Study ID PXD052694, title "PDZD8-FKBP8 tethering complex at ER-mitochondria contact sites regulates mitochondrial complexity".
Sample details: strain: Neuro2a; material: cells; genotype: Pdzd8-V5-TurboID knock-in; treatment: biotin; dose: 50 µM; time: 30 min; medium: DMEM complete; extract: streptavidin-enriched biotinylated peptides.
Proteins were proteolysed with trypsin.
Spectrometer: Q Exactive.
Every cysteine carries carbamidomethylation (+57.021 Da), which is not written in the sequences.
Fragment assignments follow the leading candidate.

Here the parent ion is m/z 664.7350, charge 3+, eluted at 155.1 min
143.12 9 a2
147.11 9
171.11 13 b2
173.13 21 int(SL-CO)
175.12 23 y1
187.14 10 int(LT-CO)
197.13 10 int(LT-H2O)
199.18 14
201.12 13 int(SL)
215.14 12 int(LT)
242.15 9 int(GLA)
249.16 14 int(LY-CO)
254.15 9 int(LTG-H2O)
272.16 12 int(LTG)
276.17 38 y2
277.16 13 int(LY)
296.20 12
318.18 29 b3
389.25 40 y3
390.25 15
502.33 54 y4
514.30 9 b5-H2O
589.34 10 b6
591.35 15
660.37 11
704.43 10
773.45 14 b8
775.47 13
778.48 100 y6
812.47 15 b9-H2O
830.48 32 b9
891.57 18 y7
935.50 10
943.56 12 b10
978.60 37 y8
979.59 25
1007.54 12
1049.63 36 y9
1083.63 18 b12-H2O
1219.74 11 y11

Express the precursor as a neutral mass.
Multiplying (m/z − 1.00728) by 3 gives a neutral mass of 1991.183 Da.

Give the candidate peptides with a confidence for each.
LGFLTGLAGIASLLYLLTR
Est. probability: 99%
Alternative assignments: n/a